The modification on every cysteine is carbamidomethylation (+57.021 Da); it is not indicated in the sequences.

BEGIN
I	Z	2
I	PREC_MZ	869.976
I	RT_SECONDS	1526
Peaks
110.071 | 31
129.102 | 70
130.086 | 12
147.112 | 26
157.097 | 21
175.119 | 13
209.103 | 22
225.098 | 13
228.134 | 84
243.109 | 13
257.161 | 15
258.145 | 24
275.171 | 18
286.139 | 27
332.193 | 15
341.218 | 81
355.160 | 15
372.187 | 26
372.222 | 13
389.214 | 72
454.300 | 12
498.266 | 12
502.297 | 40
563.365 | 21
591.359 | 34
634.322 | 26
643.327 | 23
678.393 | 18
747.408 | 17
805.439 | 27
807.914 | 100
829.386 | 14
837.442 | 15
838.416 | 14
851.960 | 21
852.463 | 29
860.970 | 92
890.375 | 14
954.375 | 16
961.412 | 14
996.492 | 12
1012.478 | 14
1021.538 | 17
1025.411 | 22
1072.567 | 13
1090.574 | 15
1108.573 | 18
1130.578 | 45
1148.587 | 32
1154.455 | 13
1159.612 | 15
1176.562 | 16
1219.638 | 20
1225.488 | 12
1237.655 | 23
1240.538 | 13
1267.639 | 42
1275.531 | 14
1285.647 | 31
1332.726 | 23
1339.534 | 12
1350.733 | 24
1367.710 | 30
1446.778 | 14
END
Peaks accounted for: none
Call: unassigned
Measured neutral mass: 1737.937 Da

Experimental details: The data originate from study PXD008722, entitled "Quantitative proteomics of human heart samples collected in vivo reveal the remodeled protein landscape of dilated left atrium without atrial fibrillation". The sample analysed here came from Homo sapiens. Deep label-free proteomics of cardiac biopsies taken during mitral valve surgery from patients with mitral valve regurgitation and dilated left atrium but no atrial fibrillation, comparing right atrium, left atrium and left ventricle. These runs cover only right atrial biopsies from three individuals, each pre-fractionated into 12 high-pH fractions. Conditions of this sample: material: right atrium biopsy; clinical group: mitral valve regurgitation; fraction: 4. The sample was digested using trypsin. Acquisition: HCD on Q Exactive.